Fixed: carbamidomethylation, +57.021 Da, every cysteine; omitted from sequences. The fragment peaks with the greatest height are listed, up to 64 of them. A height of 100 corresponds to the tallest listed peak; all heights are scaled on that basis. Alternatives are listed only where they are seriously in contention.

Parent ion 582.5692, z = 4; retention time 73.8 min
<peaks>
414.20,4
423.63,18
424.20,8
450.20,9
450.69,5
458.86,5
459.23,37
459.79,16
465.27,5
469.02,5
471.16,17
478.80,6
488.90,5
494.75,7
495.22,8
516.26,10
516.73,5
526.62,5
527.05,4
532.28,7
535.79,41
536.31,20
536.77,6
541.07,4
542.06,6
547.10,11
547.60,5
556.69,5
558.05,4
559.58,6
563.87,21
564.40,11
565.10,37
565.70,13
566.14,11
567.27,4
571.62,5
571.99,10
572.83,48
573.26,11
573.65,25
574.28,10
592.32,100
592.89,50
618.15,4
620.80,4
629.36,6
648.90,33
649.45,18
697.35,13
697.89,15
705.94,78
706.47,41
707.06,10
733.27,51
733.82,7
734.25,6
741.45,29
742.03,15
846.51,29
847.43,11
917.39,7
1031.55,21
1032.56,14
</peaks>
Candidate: TPGFSGADLANLLNEAAILAGRR, 99%
Molecular formula: C101H167N31O32
Calculated monoisotopic mass: 2326.2393 Da
Precursor mass error: +3.6 ppm
Explained intensity: 52%
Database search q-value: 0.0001
Peak annotations:
y4 459.23
y13 3+ 471.16
b11 2+ 516.26
y10 2+ 535.79
b12-H2O 2+ 563.87
b12 2+ 572.83
y11 2+ 592.32
b13 2+ 629.36
y12 2+ 648.90
y13 2+ 705.94
b8 733.27
y14 2+ 741.45
b9 846.51
b9 M+1 847.43
b10 917.39
b11 1031.55
b11 M+1 1032.56

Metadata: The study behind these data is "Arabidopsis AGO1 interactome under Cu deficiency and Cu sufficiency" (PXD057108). Sampled organism(s): Arabidopsis thaliana. Conditions of this sample: strain: Col-0; material: seedlings; time: 12 days growth; extract: Strep-Tactin affinity purification of TST-AGO1 complexes. Enzyme used for proteolysis: trypsin. How were the spectra acquired? On Orbitrap Fusion, using CID. Fragment masses are of low resolution, good to about 0.5 m/z.